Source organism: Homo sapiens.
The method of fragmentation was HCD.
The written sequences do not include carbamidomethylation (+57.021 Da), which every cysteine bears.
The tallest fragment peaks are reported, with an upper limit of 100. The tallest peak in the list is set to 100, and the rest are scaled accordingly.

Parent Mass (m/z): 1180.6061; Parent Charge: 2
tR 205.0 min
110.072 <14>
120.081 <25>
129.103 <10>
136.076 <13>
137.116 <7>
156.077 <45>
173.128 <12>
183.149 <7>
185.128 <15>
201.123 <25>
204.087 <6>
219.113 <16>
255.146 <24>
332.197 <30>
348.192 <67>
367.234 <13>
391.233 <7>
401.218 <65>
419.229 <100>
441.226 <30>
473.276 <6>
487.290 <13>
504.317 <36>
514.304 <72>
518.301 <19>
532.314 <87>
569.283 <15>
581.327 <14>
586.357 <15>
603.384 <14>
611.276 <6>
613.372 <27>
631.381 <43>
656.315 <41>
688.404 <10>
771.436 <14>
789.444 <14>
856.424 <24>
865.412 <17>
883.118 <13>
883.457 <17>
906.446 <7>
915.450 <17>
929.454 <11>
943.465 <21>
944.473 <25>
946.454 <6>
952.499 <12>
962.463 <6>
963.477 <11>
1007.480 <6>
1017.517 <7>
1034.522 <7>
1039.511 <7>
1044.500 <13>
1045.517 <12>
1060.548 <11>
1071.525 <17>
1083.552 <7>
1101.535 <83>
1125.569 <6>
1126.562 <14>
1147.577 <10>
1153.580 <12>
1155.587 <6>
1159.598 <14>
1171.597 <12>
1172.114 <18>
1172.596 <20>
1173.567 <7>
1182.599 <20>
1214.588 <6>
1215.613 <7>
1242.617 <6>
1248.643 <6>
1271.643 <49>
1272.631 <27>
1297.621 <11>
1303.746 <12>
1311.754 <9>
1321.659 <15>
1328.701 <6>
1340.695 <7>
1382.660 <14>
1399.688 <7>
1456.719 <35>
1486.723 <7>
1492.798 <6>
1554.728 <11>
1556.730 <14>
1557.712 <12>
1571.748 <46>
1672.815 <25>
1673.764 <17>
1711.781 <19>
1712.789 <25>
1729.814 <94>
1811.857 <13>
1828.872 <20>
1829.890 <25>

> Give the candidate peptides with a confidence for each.
SLFALVGTN(+0.98)GQGIGTSSLSQWVH (prob. 99%)

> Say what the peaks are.
- imm. H, 110.072
- imm. F, 120.081
- y1, 156.077
- a2, 173.128
- internal-AL, 185.128
- b2, 201.123
- internal-FA, 219.113
- y2, 255.146
- internal-LFA, 332.197
- b3, 348.192
- a4, 391.233
- b4-18, 401.218
- b4, 419.229
- y3, 441.226
- a5, 504.317
- b5-18, 514.304
- b5, 532.314
- y4, 569.283
- a6, 603.384
- b6-18, 613.372
- b6, 631.381
- y5, 656.315
- b7, 688.404
- b8-18, 771.436
- b8, 789.444
- y7, 856.424
- y17(2+), 865.412
- y8, 943.465
- b10-17, 944.473
- y9, 1044.500
- y21-18(2+), 1071.525
- y10, 1101.535
- precursor-18(2+), 1171.597
- y12, 1271.643
- y13-17, 1382.660
- y13, 1399.688
- y14, 1456.719
- y15-17, 1554.728
- y15, 1571.748
- y17-17, 1712.789
- y17, 1729.814
- y18-17, 1811.857
- y18, 1828.872
- y18 iso1, 1829.890

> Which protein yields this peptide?
Protein-lysine N-trimethyltransferase SMYD5 (SMYD5, Q6GMV2), residues 244 to 266.

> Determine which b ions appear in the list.
b2, b3, b4, b5, b6, b7 and b8.

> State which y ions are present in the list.
y1, y2, y3, y4, y5, y7, y8, y9, y10, y12, y13, y14, y15, y17 and y18.

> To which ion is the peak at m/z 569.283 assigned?
The ion y4 accounts for m/z 569.283: the last 4 residues (QWVH), charge 1+.